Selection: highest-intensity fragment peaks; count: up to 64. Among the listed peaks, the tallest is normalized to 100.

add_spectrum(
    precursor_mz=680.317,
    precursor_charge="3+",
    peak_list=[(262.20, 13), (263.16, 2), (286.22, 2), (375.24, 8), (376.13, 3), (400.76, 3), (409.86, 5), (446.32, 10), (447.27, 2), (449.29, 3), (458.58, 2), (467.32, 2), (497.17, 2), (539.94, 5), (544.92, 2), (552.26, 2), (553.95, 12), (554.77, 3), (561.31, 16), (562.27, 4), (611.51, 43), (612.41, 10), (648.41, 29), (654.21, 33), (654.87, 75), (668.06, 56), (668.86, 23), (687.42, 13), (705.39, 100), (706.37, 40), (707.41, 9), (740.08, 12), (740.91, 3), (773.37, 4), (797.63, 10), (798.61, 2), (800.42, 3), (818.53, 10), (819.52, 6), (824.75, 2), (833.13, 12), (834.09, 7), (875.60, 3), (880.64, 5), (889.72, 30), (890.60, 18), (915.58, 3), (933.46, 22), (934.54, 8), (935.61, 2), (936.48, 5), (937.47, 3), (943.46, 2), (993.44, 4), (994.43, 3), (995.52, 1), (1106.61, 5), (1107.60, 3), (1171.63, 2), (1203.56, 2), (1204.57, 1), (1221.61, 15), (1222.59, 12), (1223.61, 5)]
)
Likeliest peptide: HRC[Carbamidomethyl]IHMTVADLFSDIHS
Match confidence: 45%
Close rivals: nothing close
Neutral mass: 2037.929 Da
Fragment ions:
- 467.32: y8^2
- 544.92: b9-18^2
- 553.95: b9^2
- 611.51: b10^2
- 668.06: b11^2
- 687.42: b5-17 or y6-18
- 705.39: y6
- 706.37: y6 M+1
- 800.42: y7-18
- 818.53: y7
- 819.52: y7 M+1
- 933.46: y8
- 934.54: y8 M+1
- 936.48: b7
- 937.47: b7 M+1
- 1106.61: b9
- 1107.60: b9 M+1
- 1221.61: b10
- 1222.59: b10 M+1

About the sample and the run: Derived from Saccharomyces cerevisiae. Sample conditions: material: Snf2-GFP affinity purification; extract: GFP nanobody pull-down, in-gel trypsin digest. The digest was prepared with trypsin. Instrument = Orbitrap Fusion. Fragments were measured at unit resolution, so match them within 0.5 m/z.